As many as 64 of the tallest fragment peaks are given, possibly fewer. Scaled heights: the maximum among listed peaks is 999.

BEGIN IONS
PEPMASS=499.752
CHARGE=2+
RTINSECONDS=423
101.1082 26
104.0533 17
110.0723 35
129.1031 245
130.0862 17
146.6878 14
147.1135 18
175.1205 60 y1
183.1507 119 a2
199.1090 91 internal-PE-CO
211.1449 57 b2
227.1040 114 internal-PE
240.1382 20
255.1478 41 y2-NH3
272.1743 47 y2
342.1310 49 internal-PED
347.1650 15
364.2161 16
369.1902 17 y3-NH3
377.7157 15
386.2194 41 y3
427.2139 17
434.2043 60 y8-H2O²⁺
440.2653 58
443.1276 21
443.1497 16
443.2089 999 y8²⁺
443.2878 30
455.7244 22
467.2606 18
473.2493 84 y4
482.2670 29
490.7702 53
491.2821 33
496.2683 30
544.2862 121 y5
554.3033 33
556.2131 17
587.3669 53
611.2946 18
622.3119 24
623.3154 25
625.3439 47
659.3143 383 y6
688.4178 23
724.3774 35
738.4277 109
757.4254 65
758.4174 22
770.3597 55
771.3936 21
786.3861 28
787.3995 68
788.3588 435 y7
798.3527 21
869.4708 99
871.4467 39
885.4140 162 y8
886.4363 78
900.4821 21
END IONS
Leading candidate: LPEDASNPR
Assignment confidence: 99%
Not ruled out: n/a
Elemental formula: C41H67N13O16 | Theoretical neutral mass: 997.4829 Da | Share of listed intensity explained: 63% | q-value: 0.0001 | Protein: Glutamate decarboxylase (DEACI_2571, A0A8S0X5T0) | Species: Acididesulfobacillus acetoxydans | Order not shown by the fragments: none
Another precursor seems to contribute: KFLDHPSR, 2+, precursor 500.27. Ions: y4 (496.2683), y5 (611.2946), y6 (724.3774), y7 (871.4467)

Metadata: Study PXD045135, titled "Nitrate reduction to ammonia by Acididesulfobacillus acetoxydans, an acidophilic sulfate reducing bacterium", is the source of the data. The sample material stems from Acididesulfobacillus acetoxydans. Experimental condition: strain: DSM 29876; material: cells; medium: anoxic basal medium with glycerol and yeast extract; time: mid-exponential phase; treatment: sulfate as electron acceptor (20 mM sulfate). Proteins were cut into peptides with trypsin. Precursors were fragmented using HCD; instrument: Orbitrap Exploris 480.